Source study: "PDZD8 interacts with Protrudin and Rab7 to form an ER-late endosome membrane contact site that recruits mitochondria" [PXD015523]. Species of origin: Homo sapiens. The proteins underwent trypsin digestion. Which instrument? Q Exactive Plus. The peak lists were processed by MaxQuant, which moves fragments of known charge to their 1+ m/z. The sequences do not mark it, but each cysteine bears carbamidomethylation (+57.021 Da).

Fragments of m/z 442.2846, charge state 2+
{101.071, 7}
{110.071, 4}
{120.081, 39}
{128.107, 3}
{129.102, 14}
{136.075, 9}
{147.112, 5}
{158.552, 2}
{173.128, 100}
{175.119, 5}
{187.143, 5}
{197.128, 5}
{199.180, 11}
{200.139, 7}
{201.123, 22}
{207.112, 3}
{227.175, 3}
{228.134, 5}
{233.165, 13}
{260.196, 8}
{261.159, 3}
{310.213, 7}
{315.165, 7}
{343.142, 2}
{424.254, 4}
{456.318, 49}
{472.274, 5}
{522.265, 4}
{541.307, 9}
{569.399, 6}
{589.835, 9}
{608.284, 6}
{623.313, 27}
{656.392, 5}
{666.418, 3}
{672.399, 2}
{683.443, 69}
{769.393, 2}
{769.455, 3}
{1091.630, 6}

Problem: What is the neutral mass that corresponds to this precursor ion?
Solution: Evaluating 2 × (m/z − 1.00728) gives 882.555 Da.

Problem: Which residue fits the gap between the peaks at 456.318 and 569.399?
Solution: The spacing of 113.081 matches leucine or isoleucine (L/I), whose residue mass is 113.084.

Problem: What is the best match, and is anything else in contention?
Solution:
#1 TVNIPVLK | 0.99

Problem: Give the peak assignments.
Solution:
* 147.112 = y1
* 260.196 = y2
* 456.318 = y4
* 569.399 = y5
* 683.443 = y6
* 201.123 = b2
* 315.165 = b3
* 129.102 = y1-H2O
* 666.418 = y6-NH3
* 173.128 = a2
* 197.128 = int(PV)
* 200.139 = int(NI-CO)
* 228.134 = int(NI)
* 310.213 = int(IPV)
* 424.254 = int(VNIP)

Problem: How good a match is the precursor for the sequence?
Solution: We calculate m/z 442.2842, so the error is +0.9 ppm.